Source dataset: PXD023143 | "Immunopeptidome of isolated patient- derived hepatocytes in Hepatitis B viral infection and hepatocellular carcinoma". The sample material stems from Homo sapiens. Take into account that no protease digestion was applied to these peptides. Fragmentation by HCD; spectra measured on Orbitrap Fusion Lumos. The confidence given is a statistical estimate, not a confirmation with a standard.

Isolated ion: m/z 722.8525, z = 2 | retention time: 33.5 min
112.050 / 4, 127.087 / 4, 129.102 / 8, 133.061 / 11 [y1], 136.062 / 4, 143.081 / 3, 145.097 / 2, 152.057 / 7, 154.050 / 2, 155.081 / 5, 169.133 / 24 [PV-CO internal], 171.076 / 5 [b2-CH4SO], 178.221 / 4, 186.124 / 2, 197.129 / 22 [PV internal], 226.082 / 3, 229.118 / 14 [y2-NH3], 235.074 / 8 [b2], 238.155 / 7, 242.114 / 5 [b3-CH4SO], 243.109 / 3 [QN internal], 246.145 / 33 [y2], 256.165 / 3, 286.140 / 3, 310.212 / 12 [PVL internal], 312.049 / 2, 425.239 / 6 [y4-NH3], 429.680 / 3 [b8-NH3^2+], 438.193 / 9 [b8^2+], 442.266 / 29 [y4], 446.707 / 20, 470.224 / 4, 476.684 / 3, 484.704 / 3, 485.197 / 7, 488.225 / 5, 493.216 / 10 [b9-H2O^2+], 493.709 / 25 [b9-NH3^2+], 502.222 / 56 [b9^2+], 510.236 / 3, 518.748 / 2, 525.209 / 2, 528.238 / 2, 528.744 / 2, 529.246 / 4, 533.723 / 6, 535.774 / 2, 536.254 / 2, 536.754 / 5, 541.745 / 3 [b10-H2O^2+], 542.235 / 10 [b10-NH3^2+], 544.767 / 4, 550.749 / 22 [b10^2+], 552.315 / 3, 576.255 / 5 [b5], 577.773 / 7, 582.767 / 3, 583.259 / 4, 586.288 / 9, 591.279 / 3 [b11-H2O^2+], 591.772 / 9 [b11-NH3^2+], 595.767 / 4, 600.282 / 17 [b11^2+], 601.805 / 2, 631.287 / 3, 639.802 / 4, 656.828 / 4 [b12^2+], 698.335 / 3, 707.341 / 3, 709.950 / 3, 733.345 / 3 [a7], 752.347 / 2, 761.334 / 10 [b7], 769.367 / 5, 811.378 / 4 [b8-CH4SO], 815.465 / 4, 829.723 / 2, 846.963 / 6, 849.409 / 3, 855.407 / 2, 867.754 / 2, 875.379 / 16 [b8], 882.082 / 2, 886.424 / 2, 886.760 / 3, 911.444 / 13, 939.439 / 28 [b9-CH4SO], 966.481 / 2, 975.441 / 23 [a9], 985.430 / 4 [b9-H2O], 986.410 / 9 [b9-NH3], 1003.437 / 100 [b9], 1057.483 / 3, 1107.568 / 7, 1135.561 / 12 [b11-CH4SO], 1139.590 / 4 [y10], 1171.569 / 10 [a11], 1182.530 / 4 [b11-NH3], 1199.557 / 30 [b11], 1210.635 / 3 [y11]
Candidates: {"SM(+15.99)ANRGQNQPVLN": "99%"}
Modifications: oxidation on M2
Mass error: +1.1 ppm
Cleavages seen: 9 of 12
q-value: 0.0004
From protein: Carbamoyl-phosphate synthase [ammonia], mitochondrial (CPS1, P31327)
Position in protein: 312-324
Residues the ladder does not order: S1-M2, N4-R5, G6-Q7